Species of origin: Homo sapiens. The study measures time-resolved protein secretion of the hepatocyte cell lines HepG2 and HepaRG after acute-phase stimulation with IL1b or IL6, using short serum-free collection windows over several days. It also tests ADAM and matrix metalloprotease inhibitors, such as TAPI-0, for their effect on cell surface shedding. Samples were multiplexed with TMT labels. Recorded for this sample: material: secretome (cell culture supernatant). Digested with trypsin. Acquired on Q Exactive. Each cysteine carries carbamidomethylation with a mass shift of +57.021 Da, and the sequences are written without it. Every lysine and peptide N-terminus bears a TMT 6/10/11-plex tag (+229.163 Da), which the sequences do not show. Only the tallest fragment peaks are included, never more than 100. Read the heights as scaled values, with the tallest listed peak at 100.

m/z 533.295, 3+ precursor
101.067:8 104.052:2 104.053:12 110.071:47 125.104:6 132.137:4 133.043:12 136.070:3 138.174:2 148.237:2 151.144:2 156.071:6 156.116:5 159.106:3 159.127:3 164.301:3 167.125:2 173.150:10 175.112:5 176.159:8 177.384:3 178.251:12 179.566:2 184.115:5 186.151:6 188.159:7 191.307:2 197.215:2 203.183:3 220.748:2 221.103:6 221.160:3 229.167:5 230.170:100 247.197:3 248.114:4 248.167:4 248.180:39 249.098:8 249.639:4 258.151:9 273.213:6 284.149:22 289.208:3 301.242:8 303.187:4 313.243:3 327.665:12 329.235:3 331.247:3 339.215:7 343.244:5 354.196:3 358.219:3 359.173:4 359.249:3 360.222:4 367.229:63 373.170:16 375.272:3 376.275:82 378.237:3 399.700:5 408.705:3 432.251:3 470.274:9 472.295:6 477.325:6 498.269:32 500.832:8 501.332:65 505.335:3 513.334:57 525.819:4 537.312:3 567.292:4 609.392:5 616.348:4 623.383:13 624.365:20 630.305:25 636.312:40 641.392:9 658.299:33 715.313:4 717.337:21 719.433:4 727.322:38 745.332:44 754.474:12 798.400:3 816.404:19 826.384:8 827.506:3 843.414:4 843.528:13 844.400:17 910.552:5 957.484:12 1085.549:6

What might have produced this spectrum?
HMCSVLQHK
Confidence in the match: 99%

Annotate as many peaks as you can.
imm(M) (104.053); imm(H) (110.071); imm(C(cam)) (133.043); b1^2 (184.115); cleaved tag (230.170); b2^2 (249.639); y1-17 (359.249); b1 (367.229); b4^2 (373.170); y1 (376.275); a2 (470.274); b2 (498.269); y2 (513.334); y3-18 (623.383); y3-17 (624.365); a3 (630.305); y3 (641.392); b3 (658.299); a4 (717.337); b4-18 (727.322); b4 (745.332); y4 (754.474); a5 (816.404); b5-18 (826.384); b5 (844.400); b6 (957.484); b7 (1085.549)

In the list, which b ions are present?
b1, b2, b3, b4, b5, b6 and b7.

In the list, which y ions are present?
y1, y2, y3 and y4.

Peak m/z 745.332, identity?
m/z 745.332, ion b4, the first 4 residues (HMCS), charge 1+.